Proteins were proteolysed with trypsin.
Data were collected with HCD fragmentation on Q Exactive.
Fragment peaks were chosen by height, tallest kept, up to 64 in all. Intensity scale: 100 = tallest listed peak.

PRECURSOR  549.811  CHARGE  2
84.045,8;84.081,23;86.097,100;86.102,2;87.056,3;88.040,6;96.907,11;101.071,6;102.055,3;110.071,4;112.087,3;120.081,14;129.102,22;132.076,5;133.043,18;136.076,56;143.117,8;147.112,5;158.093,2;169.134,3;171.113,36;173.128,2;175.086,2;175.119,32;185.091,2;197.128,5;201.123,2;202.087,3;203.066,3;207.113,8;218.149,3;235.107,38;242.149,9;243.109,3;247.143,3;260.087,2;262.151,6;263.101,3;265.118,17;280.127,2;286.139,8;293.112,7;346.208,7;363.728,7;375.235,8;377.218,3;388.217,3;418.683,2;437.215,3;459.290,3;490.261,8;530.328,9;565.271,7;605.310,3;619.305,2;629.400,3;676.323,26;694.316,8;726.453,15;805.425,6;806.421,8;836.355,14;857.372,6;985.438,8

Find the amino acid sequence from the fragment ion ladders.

The neutral mass calculated from the precursor m/z 549.811 and charge 2+ is 1097.607 Da.

Stepping through the y ions from the C-terminus, beginning from water plus a proton (19.018):
y1 147.112: +128.094 = K
y2 218.149: +71.037 = A
y3 346.208: +128.059 = Q
y4 459.290: +113.082 = L/I
y5 530.328: +71.038 = A
y6 629.400: +99.072 = V
y7 726.453: +97.053 = P
From the last y ion up to MH+: 372.16 = perhaps W + W

The b series goes from the N-terminus, and its starting value is a proton (1.007):
b2 171.113: +170.106 = a gap, perhaps A + V, or G + L/I
b3 286.139: +115.026 = D

Joining the ladders at b 286.139 and y 726.453: 87.03 = S

Partial sequence: {170.106}DSPVALQAK. I and L are not distinguished.

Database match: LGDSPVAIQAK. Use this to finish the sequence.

170.106: LG, 170.106 by calculation
Calculated mass 1097.608 Da; observed 1097.607 Da.

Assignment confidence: confident
Peak assignments: 86.097 -> immonium L/I, 171.113 -> b2, 84.081 -> immonium K-NH3, 129.102 -> y1-H2O, 726.453 -> y7, 530.328 -> y5, 84.045 -> immonium Q-NH3, 143.117 -> a2, 286.139 -> b3, 346.208 -> y3, 363.728 -> y7(2+), 101.071 -> immonium Q, 88.040 -> immonium D, 147.112 -> y1, 218.149 -> y2, 459.290 -> y4, 629.400 -> y6, 201.123 -> y2-NH3, 260.087 -> int. GDS
Probably co-isolated: DFC(cam)GEDLSR, 2+, precursor 549.73. Ions: 175.119 -> y1, 262.151 -> y2, 263.101 -> b2, 375.235 -> y3, 490.261 -> y4, 619.305 -> y5, 676.323 -> y6, 836.355 -> y7